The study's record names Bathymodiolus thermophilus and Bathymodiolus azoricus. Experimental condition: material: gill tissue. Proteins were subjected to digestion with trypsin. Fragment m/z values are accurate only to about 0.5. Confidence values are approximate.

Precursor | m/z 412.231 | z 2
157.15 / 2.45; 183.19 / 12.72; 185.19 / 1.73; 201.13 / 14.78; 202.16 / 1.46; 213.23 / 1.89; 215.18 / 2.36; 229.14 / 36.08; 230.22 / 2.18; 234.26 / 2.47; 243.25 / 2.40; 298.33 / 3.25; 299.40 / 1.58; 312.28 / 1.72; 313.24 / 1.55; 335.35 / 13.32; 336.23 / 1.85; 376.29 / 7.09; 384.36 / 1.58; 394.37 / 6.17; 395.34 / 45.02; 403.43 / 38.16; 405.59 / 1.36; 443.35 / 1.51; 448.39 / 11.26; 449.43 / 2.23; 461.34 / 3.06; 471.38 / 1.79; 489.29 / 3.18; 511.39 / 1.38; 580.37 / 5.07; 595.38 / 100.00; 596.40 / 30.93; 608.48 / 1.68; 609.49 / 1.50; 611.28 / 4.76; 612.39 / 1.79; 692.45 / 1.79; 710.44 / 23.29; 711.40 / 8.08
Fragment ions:
  201.13 a2
  229.14 b2
  234.26 y2
  298.33 y5++
  335.35 y3
  376.29 b3
  403.43 precursor-H2O++
  448.39 y4
  449.43 y4 13C
  461.34 a4
  489.29 b4
  595.38 y5
  596.40 y5 13C
  710.44 y6
  711.40 y6 13C
Proposed peptide: LDFLTSK
Probability correct: 98%
Formula: C38H62N8O12; Calculated monoisotopic mass: 822.4487 Da; Intensity explained: 73%; Bonds covered: 5 of 6; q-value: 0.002; Observed mass: 822.447 Da; Order not fixed by the main ion series: S6-K7